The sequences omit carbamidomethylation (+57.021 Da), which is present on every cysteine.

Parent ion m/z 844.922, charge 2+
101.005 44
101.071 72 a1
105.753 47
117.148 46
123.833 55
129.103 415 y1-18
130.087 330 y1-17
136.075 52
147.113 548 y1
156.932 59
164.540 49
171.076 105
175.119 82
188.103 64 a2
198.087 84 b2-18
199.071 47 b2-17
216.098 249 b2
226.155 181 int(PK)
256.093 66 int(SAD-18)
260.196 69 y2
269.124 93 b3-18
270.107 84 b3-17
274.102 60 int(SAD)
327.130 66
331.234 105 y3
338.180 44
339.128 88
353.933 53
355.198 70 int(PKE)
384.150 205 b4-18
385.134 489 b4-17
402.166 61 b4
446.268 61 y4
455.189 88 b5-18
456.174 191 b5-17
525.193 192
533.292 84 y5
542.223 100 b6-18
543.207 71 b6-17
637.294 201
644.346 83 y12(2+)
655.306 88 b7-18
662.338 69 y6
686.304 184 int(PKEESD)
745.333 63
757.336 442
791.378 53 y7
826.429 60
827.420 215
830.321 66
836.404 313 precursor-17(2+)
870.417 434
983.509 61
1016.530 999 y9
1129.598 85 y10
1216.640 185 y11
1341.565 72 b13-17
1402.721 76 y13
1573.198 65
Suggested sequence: QSADASLPKEESDAIK (very strong)
Calculated monoisotopic mass: 1687.8265 Da
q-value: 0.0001
Species: Neurospora crassa
Stretches of unproven order: Q1-S2, P8-K9

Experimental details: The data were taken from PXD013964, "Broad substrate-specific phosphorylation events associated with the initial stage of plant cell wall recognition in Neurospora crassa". Biological source: Neurospora crassa. The peptides result from digestion with trypsin. Instrument = Q Exactive.